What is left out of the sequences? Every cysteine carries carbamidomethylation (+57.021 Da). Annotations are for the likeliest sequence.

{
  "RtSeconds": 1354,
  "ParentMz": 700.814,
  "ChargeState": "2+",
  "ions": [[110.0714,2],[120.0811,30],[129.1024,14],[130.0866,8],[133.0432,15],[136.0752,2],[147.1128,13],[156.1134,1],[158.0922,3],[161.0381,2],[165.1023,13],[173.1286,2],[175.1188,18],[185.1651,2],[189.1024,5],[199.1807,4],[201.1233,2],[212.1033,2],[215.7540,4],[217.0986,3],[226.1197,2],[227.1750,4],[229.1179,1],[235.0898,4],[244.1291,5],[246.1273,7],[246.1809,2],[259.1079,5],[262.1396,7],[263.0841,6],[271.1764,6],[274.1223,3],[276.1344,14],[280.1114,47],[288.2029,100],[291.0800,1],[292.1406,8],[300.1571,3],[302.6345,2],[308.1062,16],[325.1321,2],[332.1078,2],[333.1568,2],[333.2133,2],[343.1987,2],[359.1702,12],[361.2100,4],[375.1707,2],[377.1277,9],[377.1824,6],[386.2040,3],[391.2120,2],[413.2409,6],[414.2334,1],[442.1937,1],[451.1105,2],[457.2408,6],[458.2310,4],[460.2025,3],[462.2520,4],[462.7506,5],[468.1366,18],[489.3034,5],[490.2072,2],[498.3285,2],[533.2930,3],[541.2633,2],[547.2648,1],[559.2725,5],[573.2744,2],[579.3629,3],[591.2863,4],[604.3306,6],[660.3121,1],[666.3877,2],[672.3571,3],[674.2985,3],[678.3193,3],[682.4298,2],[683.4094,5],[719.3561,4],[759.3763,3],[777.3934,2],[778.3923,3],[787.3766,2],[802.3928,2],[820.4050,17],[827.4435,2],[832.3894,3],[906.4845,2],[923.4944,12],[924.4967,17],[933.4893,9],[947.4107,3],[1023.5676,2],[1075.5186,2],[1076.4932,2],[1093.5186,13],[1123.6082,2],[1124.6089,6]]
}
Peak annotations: imm(F) 120.0811; y(1)-H2O+ 129.1024; y(1)-NH3+ 130.0866; a(1)+ 133.0432; y(1)+ 147.1128; y(2)-H2O+ 244.1291; y(2)+ 262.1396; a(2)+ 280.1114; b(2)+ 308.1062; internal TDD 332.1078; y(3)-H2O+ 343.1987; y(3)+ 361.2100; internal CIT 375.1707; internal TDDK 460.2025; b(3)+ 468.1366; y(4)+ 489.3034; y(9)++ 547.2648; y(5)+ 604.3306; y(6)+ 719.3561; y(7)-H2O+ 802.3928; y(7)+ 820.4050; y(8)+ 933.4893; y(9)-H2O+ 1075.5186; y(9)-NH3+ 1076.4932; y(9)+ 1093.5186
Likeliest peptide: CFCITDDKVDK
Certainty: high, 99%
Modifications: only the fixed ones | Molecular formula: C58H93N15O21S2 | Calculated monoisotopic mass: 1399.6112 Da | Cleavages seen: 9 of 10 | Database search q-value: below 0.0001 | Protein: Ankyrin: unc (EmuJ_001107000, A0A068YJ55) | Location: 1371-1381 | Precursor neutral mass: 1399.613 Da | Order taken from the database: C1-F2

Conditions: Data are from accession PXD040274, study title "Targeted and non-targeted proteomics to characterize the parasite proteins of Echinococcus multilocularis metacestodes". Species of origin: Echinococcus multilocularis. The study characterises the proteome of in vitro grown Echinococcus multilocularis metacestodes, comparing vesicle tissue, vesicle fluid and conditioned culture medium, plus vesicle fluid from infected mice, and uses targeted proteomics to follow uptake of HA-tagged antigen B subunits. Sample conditions: material: metacestode vesicle tissue; method: nanoLC C18, Q Exactive, data-dependent label-free. Digestion was done with trypsin. The data were collected using HCD fragmentation.